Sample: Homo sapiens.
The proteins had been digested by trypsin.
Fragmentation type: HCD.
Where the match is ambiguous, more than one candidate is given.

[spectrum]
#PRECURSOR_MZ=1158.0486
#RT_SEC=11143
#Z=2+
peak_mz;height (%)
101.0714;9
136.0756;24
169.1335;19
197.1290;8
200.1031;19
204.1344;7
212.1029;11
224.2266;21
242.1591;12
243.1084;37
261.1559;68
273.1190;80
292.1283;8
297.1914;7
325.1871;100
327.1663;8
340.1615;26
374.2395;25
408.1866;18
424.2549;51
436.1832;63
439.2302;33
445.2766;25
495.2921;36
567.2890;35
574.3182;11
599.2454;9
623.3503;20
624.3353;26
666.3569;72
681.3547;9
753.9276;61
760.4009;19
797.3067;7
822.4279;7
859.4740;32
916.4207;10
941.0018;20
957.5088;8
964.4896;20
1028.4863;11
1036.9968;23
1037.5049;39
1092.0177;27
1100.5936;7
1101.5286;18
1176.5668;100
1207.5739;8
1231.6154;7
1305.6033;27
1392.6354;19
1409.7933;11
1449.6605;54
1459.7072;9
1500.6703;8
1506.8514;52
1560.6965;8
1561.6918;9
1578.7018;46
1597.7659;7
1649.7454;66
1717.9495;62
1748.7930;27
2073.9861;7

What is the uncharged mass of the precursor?
(m/z − 1.00728) × 2 = 2314.083 Da.

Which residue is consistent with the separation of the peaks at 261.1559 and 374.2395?
The match is leucine or isoleucine (L/I): gap 113.0836, residue mass 113.0841.

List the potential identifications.
[Carbamyl]-AQPVQVAEGSEPDGFWEALGGK (0.99)

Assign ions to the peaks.
y2+ = 204.1344 | y3+ = 261.1559 | y4+ = 374.2395 | y5+ = 445.2766 | y6+ = 574.3182 | y7+ = 760.4009 | y9+ = 964.4896 | y11+ = 1176.5668 | y12+ = 1305.6033 | y13+ = 1392.6354 | y14+ = 1449.6605 | y15+ = 1578.7018 | y16+ = 1649.7454 | y20++ = 1036.9968 | b2+ = 243.1084 | b3+ = 340.1615 | b4+ = 439.2302 | b5+ = 567.2890 | b6+ = 666.3569 | y15-H2O+ = 1560.6965 | y15-NH3+ = 1561.6918 | y20-NH3++ = 1028.4863 | y21-H2O++ = 1092.0177 | internal-PV-CO = 169.1335 | internal-PV = 197.1290 | internal-QPV = 325.1871 | internal-PVQV = 424.2549 | internal-PVQVA = 495.2921 | internal-PVQVAE = 624.3353 | immonium Q = 101.0714 | y20++ M+1 = 1037.5049

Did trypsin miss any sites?
None present.

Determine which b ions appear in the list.
b2, b3, b4, b5 and b6.